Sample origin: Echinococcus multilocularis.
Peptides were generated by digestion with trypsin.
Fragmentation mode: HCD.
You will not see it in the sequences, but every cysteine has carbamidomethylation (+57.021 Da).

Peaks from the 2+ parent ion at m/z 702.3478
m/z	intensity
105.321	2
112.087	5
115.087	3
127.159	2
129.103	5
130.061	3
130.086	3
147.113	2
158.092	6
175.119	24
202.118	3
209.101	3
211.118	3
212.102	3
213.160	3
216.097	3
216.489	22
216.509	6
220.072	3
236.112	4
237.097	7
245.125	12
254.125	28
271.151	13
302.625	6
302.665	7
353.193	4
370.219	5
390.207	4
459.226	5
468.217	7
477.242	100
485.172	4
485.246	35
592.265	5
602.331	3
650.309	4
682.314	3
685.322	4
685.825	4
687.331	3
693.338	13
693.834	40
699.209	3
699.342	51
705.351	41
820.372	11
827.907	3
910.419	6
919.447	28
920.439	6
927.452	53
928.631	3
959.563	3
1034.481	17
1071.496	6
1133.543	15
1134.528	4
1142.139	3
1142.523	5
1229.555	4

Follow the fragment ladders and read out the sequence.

The precursor ion at m/z 702.3478 carries charge 2+, so its neutral mass is 1402.681 Da.

y series | from C-terminus | start H2O + H+ (19.018):
y1 175.119: +156.101 = R
y(n) 390.207: +215.088 = a gap that may be N + T, or Q + S (this step gives no order)
y(n) 477.242: +87.035 = S
y(n) 592.265: +115.023 = D
y(n) 705.351: +113.086 = L/I
y(n) 820.372: +115.021 = D
y(n) 919.447: +99.075 = V
y(n) 1034.481: +115.034 = D
y(n) 1133.543: +99.062 = V
Taking the last y ion from MH+ leaves 270.15 = a gap that may be N + R (this step gives no order)

b fragments, read from the N-terminus, starting with one proton (1.007):
b2 271.151: +270.144 = a gap that may be N + R (this step gives no order)
b3 370.219: +99.068 = V
b4 485.246: +115.027 = D
b6 699.342: +214.096 = a gap that may be D + V (this step gives no order)
b8 927.452: +228.110 = a gap that may be D + L/I, or E + V, or M + P (this step gives no order)
b10 1071.496: +144.044 = a gap that may be G + S (this step gives no order)
b11 1142.523: +71.027 = A
b12 1229.555: +87.032 = S
(MH+ - H2O) less the final b ion: 156.12 = R

Joining the ladders at b 1071.496 and y 390.207: 57.01 = G

These singly charged ions give only part of the sequence: (270.144 Da)VDVDLDSGASR. Each L may be isoleucine.

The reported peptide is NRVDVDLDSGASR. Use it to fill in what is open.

NR accounts for the 270.144 gap (calc. 270.144).
The peptide's calculated mass is 1402.680 Da.

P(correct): 99%
Assigned peaks: 112.087 [imm. R-NH3]; 158.092 [y1-NH3+]; 175.119 [y1+]; 216.097 [int SGA]; 245.125 [y2-NH3+]; 254.125 [b2-NH3+]; 271.151 [b2+]; 353.193 [b3-NH3+]; 370.219 [b3+]; 390.207 [y4+]; 459.226 [y5-H2O+]; 468.217 [b4-NH3+]; 477.242 [y5+]; 485.246 [b4+]; 592.265 [y6+]; 682.314 [b6-NH3+]; 687.331 [y7-H2O+]; 693.338 [parent-H2O++]; 693.834 [parent-NH3++]; 699.342 [b6+]; 705.351 [y7+]; 820.372 [y8+]; 910.419 [b8-NH3+]; 919.447 [y9+]; 927.452 [b8+]; 1034.481 [y10+]; 1071.496 [b10+]; 1133.543 [y11+]; 1142.523 [b11+]; 1229.555 [b12+]